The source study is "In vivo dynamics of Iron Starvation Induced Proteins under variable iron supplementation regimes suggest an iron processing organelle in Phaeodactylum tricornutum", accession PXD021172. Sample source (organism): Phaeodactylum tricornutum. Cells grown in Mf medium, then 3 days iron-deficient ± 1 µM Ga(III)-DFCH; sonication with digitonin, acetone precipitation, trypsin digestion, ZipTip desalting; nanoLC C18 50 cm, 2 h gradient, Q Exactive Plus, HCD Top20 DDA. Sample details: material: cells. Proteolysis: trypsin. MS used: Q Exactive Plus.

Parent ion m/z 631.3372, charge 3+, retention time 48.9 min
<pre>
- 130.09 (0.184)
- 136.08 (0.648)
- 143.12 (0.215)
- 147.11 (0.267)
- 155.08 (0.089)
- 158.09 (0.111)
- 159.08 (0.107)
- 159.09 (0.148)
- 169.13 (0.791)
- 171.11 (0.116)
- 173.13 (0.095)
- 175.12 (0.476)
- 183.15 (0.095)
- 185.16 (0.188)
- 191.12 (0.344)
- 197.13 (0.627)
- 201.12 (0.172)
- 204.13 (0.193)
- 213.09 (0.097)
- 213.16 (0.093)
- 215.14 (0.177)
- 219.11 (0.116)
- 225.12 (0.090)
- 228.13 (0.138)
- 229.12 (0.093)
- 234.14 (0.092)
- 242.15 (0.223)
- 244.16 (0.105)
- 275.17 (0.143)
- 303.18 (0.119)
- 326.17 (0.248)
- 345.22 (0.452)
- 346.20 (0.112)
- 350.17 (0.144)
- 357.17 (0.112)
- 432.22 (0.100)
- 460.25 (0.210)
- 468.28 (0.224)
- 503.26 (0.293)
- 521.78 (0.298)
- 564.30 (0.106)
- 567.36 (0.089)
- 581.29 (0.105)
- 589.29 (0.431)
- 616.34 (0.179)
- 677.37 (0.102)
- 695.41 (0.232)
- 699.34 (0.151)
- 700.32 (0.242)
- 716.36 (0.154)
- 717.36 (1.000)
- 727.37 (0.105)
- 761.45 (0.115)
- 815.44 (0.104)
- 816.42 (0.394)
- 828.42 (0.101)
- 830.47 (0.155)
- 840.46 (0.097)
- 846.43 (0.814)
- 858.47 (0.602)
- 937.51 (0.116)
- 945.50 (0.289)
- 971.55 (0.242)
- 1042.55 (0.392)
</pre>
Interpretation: unidentified
Precursor neutral mass: 1890.990 Da